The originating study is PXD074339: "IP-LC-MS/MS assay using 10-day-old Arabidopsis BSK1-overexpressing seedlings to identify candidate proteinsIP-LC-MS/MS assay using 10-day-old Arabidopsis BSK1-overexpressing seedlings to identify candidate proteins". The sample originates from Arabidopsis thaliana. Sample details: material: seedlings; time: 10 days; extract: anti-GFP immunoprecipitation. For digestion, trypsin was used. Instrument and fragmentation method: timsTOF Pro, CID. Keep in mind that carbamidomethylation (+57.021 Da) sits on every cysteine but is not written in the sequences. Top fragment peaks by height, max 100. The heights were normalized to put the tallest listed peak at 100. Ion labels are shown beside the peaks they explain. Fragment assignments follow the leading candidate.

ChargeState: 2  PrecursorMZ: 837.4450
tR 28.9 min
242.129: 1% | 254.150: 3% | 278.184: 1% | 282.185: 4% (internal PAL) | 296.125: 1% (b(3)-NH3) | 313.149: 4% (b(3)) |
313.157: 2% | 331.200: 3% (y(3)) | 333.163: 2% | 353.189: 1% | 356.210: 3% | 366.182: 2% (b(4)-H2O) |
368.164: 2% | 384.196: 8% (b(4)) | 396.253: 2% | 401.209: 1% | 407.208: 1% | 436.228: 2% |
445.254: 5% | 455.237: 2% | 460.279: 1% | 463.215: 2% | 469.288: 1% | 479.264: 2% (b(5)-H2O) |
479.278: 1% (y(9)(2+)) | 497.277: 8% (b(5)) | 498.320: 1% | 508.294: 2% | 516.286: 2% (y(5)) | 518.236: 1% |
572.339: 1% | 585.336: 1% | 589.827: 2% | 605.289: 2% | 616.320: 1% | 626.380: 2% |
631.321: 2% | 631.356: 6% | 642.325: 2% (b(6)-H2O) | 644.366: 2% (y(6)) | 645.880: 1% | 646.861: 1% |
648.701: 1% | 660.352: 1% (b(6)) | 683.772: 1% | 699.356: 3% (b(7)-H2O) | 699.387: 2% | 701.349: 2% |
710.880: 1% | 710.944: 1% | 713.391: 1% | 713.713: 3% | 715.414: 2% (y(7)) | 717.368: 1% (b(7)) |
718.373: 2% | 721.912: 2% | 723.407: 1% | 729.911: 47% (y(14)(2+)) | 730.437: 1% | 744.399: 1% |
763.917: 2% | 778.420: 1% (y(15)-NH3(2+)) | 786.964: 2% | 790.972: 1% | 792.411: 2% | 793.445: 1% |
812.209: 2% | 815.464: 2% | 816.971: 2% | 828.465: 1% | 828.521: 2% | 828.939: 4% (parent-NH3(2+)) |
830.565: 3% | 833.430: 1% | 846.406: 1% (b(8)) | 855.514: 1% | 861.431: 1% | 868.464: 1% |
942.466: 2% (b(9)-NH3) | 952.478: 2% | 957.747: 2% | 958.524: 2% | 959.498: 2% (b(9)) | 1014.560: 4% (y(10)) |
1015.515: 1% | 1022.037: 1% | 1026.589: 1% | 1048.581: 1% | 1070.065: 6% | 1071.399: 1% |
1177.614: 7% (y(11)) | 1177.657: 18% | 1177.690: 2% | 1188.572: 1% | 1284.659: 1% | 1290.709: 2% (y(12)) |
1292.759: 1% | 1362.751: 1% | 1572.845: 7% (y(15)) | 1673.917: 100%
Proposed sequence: TNPALYGELAKGQSPK
ID confidence: very high, 99%
Modified residues: none | Formula: C74H120N20O24 | Error: -1.8 ppm | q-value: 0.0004 | Specificity: one end was not made by the enzyme | Order not fixed by the main ion series: G12-Q13, S14-K16